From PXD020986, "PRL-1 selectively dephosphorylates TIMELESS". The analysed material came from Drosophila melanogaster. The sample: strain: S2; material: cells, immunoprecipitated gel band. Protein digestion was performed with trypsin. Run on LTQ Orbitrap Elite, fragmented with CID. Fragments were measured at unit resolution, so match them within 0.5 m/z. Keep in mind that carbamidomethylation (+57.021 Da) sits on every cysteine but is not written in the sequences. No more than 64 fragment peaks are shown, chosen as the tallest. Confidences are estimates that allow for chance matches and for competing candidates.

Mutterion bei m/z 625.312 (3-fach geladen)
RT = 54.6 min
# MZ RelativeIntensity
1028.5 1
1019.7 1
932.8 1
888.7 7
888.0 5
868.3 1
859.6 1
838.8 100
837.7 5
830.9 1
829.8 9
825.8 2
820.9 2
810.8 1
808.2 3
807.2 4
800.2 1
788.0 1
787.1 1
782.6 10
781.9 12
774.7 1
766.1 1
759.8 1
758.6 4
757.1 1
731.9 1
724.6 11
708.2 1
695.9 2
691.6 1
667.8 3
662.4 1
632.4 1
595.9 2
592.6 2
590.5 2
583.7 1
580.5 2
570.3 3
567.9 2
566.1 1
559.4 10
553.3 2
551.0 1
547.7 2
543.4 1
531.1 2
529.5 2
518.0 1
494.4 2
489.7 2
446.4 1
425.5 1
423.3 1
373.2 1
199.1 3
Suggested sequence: VVLDNWCQTPTHYIK (very high, 99%)
PTMs: only the fixed ones
Theoretical neutral mass: 1872.9193 Da
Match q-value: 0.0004
Protein match: YLP motif-containing protein 1 (ZAP3, M9NGY4)
Protein's organism: Drosophila melanogaster
Fragment assignments: y(6) at 758.6, y(10)^2 at 667.8, y(11)^2 at 724.6, y(12)^2 at 781.9, y(13)^2 at 838.8, y(14)^2 at 888.0, y(14)^3 at 592.6, b(2) at 199.1, y(13)-H2O^2 or y(13)-NH3^2 at 829.8